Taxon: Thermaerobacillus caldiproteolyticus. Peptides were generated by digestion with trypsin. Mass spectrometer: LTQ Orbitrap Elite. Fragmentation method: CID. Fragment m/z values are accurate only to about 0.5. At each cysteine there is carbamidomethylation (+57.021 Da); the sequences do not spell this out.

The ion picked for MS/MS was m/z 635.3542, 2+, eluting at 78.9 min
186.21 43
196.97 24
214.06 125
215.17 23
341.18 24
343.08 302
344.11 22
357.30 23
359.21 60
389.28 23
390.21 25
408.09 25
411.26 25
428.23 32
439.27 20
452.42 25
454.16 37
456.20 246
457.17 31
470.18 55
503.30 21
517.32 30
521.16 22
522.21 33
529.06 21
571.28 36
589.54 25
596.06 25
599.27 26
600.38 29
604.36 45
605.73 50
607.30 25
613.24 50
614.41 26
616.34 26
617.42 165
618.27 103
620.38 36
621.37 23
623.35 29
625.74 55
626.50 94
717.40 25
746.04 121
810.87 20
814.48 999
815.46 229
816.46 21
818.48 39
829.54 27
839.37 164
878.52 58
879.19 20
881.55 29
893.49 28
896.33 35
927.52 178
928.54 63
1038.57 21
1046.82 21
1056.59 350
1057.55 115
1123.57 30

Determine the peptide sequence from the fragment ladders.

The precursor ion at m/z 635.3542 carries charge 2+, so its neutral mass is 1268.694 Da.

We read the y series from the C-terminus, starting from water plus a proton (19.018):
y 389.28: +370.26 = an unread stretch
y 517.32: +128.04 = K/Q
y 604.36: +87.04 = S
y 717.40: +113.04 = L/I
y 814.48: +97.08 = P
y 927.52: +113.04 = L/I
y 1056.59: +129.07 = E
MH+ exceeds the last y ion by 213.11, corresponding to a gap that could be G + R, or N + V

For the b series, read from the N-terminus and start from a proton (1.007):
b2 214.06: +213.05 = a gap that could be G + R, or N + V
b3 343.08: +129.02 = E
b4 456.20: +113.12 = L/I
b 881.55: +425.35 = an unread stretch
b 1123.57: +242.02 = a gap that could be E + L/I, or K/Q + N
From the last b ion to the whole peptide (MH+, less water): 128.12 = K/Q

So far the sequence reads [213.05]ELPLS(K/Q)[242.02](K/Q), with masses in place of the unread parts. Mass does not tell L from I, so L stands for either.

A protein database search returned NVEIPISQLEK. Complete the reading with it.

Gap 213.05 -> NV (213.111)
Gap 242.02 -> LE (242.127)
Calculated mass 1268.698 Da; observed 1268.694 Da.

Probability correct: 0.99
Fragment matches: 196.97 (b2-NH3), 214.06 (b2), 343.08 (b3), 359.21 (y6++), 389.28 (y3), 428.23 (a4), 439.27 (b4-NH3), 456.20 (b4), 457.17 (b4 isotope), 517.32 (y4), 604.36 (y5), 626.50 (precursor-H2O++), 717.40 (y6), 814.48 (y7), 815.46 (y7 isotope), 881.55 (b8), 927.52 (y8), 928.54 (y8 isotope), 1038.57 (y9-H2O), 1056.59 (y9), 1057.55 (y9 isotope), 1123.57 (b10)